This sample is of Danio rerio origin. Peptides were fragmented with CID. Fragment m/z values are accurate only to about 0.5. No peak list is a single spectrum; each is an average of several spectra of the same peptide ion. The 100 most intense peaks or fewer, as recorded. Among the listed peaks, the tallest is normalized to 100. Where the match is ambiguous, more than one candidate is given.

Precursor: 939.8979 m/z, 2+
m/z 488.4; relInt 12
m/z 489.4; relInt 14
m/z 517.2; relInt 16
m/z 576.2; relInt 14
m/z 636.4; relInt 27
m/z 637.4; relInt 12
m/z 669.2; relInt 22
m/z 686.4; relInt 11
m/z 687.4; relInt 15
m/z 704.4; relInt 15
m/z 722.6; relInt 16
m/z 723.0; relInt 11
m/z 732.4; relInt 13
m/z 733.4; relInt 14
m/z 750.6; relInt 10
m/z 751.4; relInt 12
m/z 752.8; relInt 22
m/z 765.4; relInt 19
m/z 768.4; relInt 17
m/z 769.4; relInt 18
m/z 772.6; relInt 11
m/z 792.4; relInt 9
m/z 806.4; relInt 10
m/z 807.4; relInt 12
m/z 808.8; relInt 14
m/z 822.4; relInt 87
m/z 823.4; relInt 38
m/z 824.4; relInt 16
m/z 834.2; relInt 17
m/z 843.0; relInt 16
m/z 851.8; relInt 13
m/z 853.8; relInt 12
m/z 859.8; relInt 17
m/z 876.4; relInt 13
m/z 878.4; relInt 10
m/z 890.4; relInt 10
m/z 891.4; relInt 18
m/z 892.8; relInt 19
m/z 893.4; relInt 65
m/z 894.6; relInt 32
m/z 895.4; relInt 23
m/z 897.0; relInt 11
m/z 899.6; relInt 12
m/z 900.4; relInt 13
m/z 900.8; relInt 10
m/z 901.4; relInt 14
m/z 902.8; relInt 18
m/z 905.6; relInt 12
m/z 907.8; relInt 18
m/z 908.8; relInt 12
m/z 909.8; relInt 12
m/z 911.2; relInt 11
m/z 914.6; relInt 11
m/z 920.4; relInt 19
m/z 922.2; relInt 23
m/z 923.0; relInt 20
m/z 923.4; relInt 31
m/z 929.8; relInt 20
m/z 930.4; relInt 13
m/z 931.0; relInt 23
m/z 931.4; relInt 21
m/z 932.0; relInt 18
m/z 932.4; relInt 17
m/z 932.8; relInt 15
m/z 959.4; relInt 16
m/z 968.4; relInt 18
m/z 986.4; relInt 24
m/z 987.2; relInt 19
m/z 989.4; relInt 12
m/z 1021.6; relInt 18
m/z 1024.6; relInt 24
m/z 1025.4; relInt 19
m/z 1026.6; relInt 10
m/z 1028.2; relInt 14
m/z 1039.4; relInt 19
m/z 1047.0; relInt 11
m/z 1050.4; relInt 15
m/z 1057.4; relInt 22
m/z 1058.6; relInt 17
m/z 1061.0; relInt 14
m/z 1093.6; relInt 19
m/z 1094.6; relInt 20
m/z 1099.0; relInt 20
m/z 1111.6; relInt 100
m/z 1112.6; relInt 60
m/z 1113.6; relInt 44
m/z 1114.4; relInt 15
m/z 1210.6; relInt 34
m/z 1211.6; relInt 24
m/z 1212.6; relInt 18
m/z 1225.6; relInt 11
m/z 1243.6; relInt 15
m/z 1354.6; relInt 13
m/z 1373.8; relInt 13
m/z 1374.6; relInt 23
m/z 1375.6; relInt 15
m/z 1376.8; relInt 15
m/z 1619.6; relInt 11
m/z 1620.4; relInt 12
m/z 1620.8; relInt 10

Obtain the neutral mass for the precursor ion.
Evaluating 2 × (m/z − 1.00728) gives 1877.781 Da.

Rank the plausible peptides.
M(ox)DGGEYVSMAGEFNDLK 99%

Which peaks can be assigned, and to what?
489.4: y4+; 636.4: y5+; 637.4: y5+ isotope; 669.2: b6+; 687.4: y12++; 765.4: y6+; 768.4: b7+; 822.4: y7+; 823.4: y7+ isotope; 876.4: y8-NH3+; 893.4: y8+; 894.6: y8+ isotope; 931.0: precursor-H2O++; 968.4: b9-H2O+; 986.4: b9+; 1024.6: y9+; 1025.4: y9+ isotope; 1039.4: b10-H2O+; 1057.4: b10+; 1058.6: b10+ isotope; 1111.6: y10+; 1112.6: y10+ isotope; 1210.6: y11+; 1211.6: y11+ isotope; 1373.8: y12+; 1619.6: b15+; 1620.4: b15+ isotope

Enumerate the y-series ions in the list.
y4, y5, y6, y7, y8, y9, y10, y11 and y12.